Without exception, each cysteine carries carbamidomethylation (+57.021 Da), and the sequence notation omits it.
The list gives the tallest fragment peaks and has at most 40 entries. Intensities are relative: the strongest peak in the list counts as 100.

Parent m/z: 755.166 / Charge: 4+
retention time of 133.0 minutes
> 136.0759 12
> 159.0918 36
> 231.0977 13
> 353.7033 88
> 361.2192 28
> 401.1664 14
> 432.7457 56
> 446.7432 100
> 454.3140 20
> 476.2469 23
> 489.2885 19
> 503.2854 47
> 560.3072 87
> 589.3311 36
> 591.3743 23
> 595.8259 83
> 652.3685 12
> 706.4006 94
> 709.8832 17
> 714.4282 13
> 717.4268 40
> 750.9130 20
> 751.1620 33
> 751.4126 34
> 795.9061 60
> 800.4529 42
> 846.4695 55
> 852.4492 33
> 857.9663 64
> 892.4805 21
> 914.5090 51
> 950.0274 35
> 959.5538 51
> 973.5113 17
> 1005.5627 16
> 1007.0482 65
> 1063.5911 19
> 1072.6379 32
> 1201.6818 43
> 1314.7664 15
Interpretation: RLIAHDWLNALDGDLIELLEKLDVSR - 99%
Calculated monoisotopic mass: 3016.6346 Da
Explained intensity: 94%
Observed mass: 3016.635 Da
Ions assigned: {"y3": 361.2192, "y4": 476.2469, "y5": 589.3311, "y6": 717.4268, "y7": 846.4695, "y8": 959.5538, "y9": 1072.6379, "y10": 1201.6818, "y11": 1314.7664, "y12^2": 714.4282, "y14^2": 800.4529, "y15^2": 857.9663, "y16^2": 914.5090, "y17^2": 950.0274, "y18^2": 1007.0482, "y19^2": 1063.5911, "b4": 454.3140, "b5": 591.3743, "b6": 706.4006, "b6^2": 353.7033, "b7": 892.4805, "b7^2": 446.7432, "b8": 1005.5627, "b8^2": 503.2854, "b9^2": 560.3072, "b10^2": 595.8259, "b11^2": 652.3685, "b12^2": 709.8832, "b14^2": 795.9061, "b15^2": 852.4492, "b17^2": 973.5113, "prec-17^4": 750.9130, "int. LDGD": 401.1664, "imm. W": 159.0918, "prec-17^4 iso1": 751.1620, "prec-17^4 iso2": 751.4126}

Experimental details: Source organism: Saccharomyces cerevisiae. The sample: material: recombinant full-length Sgo1 with condensin holo-complex; treatment: BS3 crosslinking; extract: gel band, GluC then trypsin digest. Enzymatic digestion was performed using trypsin. Instrument = Orbitrap Fusion Lumos.